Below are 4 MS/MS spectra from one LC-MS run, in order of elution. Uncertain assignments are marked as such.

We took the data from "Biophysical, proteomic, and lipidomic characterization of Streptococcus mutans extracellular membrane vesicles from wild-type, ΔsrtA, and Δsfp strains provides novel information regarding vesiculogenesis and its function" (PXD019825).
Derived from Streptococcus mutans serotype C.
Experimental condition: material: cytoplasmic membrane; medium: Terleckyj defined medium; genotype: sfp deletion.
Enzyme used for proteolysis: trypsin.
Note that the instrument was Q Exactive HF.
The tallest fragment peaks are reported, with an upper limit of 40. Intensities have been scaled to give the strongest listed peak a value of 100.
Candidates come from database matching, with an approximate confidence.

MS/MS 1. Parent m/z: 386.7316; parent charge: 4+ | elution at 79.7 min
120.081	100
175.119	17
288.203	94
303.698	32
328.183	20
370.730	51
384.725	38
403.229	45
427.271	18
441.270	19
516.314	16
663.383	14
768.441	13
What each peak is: y1 +R (175.119), y2 +L (288.203), y3 +D (403.229), y4 +I (516.314), y5 +F (663.383), b6++ (328.183), b7 +L (768.441), b7++ (384.725), b8++ +I (441.270), F immonium (120.081)
Possible sequences:
- RRDLGGLIFIDLR (confidence 99%)
Mods: none
Formula: C69H118N22O18
Precursor mass error: -1.4 ppm
Intensity explained: 79%
Bond coverage: 7 of 12
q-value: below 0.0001
Neutral mass: 1542.897 Da

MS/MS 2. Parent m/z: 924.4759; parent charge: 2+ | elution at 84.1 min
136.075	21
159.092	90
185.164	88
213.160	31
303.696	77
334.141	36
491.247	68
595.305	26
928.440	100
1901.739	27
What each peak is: y2 +WE (334.141), y8 (928.440), b2 +IV (213.160), b4 +YD (491.247), a2 (185.164), int(PPATVE) (595.305), Y immonium (136.075), W immonium (159.092)
Possible sequences:
- IVYDITSKPPATVEWE (confidence 90%)
Mods: none
Formula: C86H130N18O27
Precursor mass error: +1.1 ppm
Intensity explained: 82%
Bond coverage: 4 of 15
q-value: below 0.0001
Neutral mass: 1846.937 Da

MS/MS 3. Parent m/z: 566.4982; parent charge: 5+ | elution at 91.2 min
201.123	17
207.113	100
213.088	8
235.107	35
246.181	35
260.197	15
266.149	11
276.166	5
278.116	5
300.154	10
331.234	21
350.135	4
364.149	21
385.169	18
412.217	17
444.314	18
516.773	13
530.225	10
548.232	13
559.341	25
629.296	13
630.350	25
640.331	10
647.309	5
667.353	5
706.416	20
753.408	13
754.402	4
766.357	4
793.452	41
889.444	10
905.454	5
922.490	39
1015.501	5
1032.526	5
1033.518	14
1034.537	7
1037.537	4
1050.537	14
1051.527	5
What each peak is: y2 +VK (246.181), y6 (630.350), y10 (1037.537), b2 +SL (201.123), b8-NH3++ (412.217)
Possible sequences:
- SLPDKAIDLVDMTAAHLAAQHPATDVK (confidence 60%)
Neutral mass: 2827.455 Da

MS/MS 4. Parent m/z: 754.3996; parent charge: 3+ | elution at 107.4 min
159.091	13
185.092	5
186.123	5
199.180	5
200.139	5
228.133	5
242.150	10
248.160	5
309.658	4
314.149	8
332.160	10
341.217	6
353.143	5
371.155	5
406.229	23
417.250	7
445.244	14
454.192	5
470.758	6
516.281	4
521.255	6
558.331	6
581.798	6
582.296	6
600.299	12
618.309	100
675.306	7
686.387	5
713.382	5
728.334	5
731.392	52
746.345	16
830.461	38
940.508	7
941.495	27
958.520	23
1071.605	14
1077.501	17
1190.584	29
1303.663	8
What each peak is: y2 +TK (248.160), y4 +GT (406.229), y5 +D (521.255), y6 +P (618.309), y6++ (309.658), y7 +L (731.392), y8 +V (830.461), y9 +Q (958.520), y10 +I (1071.605), b2 +GK (186.123), y6-H2O (600.299), y7-H2O (713.382), y9-H2O (940.508), y9-NH3 (941.495), y9-H2O++ (470.758), b7-NH3 (728.334), int(PS) (185.092), int(QV-CO) (200.139), int(QV) (228.133), int(IQ) (242.150), int(PSF-H2O) (314.149), int(PSF) (332.160), int(IQV) (341.217), int(PDGT) (371.155), int(PSFL) (445.244), int(PSFLI) (558.331), int(PSFLIQ) (686.387), W immonium (159.091)
Possible sequences:
- GKNSTWAPSFLIQVLPDGTTK at M+1 (confidence 90%)
Mods: none
Formula: C103H162N26O31
Intensity explained: 79%
Bond coverage: 9 of 20
Neutral mass: 2260.177 Da (M+1 peak)